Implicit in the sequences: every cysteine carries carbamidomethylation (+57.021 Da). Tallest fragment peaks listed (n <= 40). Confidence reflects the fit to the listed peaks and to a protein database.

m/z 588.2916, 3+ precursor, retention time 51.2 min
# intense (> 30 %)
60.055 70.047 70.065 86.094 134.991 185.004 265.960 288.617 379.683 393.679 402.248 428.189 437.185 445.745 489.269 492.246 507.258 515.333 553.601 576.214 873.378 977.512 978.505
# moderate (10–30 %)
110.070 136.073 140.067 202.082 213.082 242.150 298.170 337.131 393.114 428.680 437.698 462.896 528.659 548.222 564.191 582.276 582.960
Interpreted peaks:
- 402.248: y4
- 515.333: y5 +I
- 445.745: y8++ +PDY
- 977.512: y9 +S
- 576.214: b5
- 288.617: b5++
- 393.679: b7++ +PL
- 873.378: b8 +S
- 428.189: b8-H2O++
- 548.222: a5
- 582.276: precursor-H2O+++
- 70.065: immonium P
- 86.094: immonium L/I
- 110.070: immonium H
- 136.073: immonium Y
Likeliest peptide: DEHGHPLSPDYIGGLR
Confidence in the match: 90%
Theoretical neutral mass: 1761.8434 Da
Intensity explained: 39%
Backbone bonds with an ion: 5 of 15
From protein: Stress up-regulated Nod 19 protein (L484_011611, W9RZ49)
Neutral mass: 1761.853 Da
Residues the ladder does not order: D1-H5, P6-L7, P9-Y11, G13-R16

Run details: Organism of origin: Morus alba. Experimental condition: material: suspension culture cells; extract: total protein, phenol extraction, tryptic digest. The protein sample was treated with trypsin for digestion. Instrument = 6550 iFunnel Q-TOF LC/MS; fragmentation = CID.